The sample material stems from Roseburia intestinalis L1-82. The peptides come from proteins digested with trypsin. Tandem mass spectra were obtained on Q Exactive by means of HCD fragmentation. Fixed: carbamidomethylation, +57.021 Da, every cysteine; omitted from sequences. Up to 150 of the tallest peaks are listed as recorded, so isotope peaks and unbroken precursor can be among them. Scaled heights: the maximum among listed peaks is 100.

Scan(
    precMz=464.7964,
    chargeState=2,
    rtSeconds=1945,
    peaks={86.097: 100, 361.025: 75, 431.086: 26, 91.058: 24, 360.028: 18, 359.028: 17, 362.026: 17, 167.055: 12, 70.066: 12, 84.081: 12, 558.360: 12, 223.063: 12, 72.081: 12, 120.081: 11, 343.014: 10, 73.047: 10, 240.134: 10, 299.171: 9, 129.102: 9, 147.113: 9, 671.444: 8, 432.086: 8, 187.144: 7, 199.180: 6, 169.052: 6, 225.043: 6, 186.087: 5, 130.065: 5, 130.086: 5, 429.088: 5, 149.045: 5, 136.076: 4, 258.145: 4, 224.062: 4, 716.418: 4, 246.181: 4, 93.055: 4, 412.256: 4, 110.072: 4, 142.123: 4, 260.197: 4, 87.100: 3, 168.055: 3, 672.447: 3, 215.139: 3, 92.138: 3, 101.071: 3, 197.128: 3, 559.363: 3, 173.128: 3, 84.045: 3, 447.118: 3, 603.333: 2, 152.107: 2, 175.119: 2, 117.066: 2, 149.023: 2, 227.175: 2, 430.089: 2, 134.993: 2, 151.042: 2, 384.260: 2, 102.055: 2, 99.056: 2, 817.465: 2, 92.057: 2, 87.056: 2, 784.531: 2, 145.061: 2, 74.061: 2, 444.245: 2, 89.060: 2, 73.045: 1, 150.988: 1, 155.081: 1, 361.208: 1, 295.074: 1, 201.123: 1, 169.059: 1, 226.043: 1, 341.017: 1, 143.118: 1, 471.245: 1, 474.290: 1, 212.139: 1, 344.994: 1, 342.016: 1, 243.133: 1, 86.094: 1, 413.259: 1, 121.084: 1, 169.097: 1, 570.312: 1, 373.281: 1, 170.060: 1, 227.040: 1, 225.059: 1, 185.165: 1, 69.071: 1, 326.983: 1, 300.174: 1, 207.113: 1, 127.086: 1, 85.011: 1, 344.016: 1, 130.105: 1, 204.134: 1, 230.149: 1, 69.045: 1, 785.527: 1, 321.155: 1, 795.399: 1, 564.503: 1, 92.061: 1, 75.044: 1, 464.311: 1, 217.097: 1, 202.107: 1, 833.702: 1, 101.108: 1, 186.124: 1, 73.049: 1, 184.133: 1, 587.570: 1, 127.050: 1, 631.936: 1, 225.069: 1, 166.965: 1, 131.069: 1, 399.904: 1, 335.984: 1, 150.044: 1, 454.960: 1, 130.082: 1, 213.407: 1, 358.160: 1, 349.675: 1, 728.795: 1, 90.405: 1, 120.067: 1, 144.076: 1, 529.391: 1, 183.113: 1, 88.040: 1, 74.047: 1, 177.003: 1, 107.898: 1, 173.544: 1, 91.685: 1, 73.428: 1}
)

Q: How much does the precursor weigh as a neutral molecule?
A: Taking the proton mass 1.00728 off the m/z and then multiplying by 2 gives 927.578 Da.

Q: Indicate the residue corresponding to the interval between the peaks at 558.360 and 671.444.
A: The match is leucine or isoleucine (L/I): gap 113.084, residue mass 113.084.

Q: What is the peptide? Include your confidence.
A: GSLIGQIIK 99%

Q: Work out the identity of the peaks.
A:
84.045  immonium Q-NH3
84.081  immonium K-NH3
86.097  immonium L/I
87.100  immonium L/I iso1
101.071  immonium Q
101.108  immonium K
117.066  a2
127.050  b2-H2O
129.102  y1-H2O
130.086  y1-NH3
145.061  b2
147.113  y1
230.149  a3
240.134  b3-H2O
258.145  b3
260.197  y2
299.171  int IGQ
300.174  int IGQ iso1
373.281  y3
412.256  int LIGQ
413.259  int LIGQ iso1
558.360  y5
559.363  y5 iso1
671.444  y6
672.447  y6 iso1
784.531  y7
785.527  y7 iso1

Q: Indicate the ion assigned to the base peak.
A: The peak at m/z 86.097 belongs to immonium L/I, i.e. the immonium ion of leucine or isoleucine.

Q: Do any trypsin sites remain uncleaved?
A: No.

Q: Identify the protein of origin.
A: Polyphosphate:AMP phosphotransferase (pap, C7G6K9), residues 67 to 75 (not unique: other genes encoding it, 1).